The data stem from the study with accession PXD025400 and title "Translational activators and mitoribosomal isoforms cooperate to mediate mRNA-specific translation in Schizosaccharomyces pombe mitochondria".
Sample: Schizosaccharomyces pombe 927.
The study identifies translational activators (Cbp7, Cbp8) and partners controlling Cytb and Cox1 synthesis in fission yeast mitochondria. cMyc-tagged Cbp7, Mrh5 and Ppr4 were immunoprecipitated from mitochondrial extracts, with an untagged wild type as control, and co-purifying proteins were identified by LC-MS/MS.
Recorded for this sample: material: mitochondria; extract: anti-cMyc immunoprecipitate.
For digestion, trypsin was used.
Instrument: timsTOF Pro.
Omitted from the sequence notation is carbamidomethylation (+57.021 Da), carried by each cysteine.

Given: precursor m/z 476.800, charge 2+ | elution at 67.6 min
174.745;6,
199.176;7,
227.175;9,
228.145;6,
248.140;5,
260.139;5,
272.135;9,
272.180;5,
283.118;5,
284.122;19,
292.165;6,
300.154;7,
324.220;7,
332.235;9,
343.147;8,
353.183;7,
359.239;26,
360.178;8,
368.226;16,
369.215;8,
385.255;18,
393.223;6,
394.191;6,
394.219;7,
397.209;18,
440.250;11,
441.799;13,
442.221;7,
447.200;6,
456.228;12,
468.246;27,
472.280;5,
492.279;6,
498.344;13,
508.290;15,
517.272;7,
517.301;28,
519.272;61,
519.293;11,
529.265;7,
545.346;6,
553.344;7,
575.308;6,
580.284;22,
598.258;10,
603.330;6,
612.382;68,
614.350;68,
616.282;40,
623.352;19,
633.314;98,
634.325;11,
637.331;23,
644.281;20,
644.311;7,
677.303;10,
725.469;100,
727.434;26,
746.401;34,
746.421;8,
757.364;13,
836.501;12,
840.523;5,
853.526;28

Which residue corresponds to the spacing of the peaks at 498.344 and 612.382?
Taking the difference yields 114.038, in agreement with asparagine (N), residue mass 114.043.

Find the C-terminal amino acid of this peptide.
Arginine, R.

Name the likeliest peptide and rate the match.
VQLNLPIR (secure)

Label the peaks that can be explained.
368.226 y3-17
385.255 y3
498.344 y4
612.382 y5
725.469 y6
836.501 y7-17
853.526 y7